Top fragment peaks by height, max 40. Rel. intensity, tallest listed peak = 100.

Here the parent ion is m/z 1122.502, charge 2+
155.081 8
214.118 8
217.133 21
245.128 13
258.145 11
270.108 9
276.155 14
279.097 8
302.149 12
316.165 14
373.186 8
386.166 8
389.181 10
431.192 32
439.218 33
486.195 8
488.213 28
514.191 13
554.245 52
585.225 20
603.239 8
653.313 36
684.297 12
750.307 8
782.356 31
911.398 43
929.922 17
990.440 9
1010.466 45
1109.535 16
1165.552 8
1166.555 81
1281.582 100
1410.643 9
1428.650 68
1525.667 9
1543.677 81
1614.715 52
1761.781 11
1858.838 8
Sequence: VNDGPFADFN(deam)GVVEEVDYEK
Certainty: secure
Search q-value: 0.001; Measured neutral mass: 2242.989 Da; Order not shown by the fragments: V1-N2, D3-G4, E19-K20
What each peak is:
155.081 8 int(GP)
214.118 8 b2
217.133 21 int(PF-CO)
245.128 13 int(PF)
258.145 11 y2-H2O
270.108 9 int(DGP)
276.155 14 y2
279.097 8 int(DY)
302.149 12 int(GPF)
316.165 14 int(PFA)
373.186 8 int(GPFA)
386.166 8 b4
389.181 10 ?
431.192 32 int(PFAD)
439.218 33 y3
486.195 8 ?
488.213 28 ?
514.191 13 ?
554.245 52 y4
585.225 20 ?
603.239 8 ?
653.313 36 y5
684.297 12 b7-NH3
750.307 8 ?
782.356 31 y6
911.398 43 y7
929.922 17 y16(2+)
990.440 9 ?
1010.466 45 y8
1109.535 16 y9
1165.552 8 ?
1166.555 81 y10
1281.582 100 y11
1410.643 9 y12-H2O
1428.650 68 y12
1525.667 9 y13-H2O
1543.677 81 y13
1614.715 52 y14
1761.781 11 y15
1858.838 8 y16

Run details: Proteolysis: trypsin. Measured on Q Exactive HF (HCD).